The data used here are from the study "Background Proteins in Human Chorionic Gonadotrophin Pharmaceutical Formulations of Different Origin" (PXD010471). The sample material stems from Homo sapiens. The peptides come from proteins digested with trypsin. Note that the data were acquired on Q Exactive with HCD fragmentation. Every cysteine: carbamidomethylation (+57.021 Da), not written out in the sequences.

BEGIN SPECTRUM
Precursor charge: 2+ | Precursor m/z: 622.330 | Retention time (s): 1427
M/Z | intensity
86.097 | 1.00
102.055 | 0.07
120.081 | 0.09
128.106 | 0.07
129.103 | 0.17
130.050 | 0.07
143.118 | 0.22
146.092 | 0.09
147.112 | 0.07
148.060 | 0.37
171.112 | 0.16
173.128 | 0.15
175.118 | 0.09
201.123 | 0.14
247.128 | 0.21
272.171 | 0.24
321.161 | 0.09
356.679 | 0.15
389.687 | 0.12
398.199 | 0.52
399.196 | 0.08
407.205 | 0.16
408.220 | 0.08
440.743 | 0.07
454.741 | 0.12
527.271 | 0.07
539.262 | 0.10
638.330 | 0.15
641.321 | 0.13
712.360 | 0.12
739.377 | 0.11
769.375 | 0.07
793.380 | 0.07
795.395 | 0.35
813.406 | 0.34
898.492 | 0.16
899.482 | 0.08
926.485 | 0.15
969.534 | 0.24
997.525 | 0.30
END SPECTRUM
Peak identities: y1 +E = 148.06, y2 +V = 247.13, b4 = 527.27, b5 +N = 641.32, b5++ = 321.16, b6 +A = 712.36, b6++ = 356.68, b7 +T = 813.41, b7++ = 407.21, b8 +L = 926.49, b9 +A = 997.53, y1-H2O = 130.05, b7-H2O = 795.40, b7-H2O++ = 398.20, b8-H2O++ = 454.74, a8 = 898.49, a9 = 969.53, internal AV-CO = 143.12, internal AV = 171.11, imm L/I = 86.10, imm E = 102.06
Candidate: CRPINATLAVE, probability 0.99
Monoisotopic mass: 1242.6391 Da
Share of listed intensity explained: 71%
Peptide ends: one end was not made by the enzyme
Stretches of unproven order: C1-I4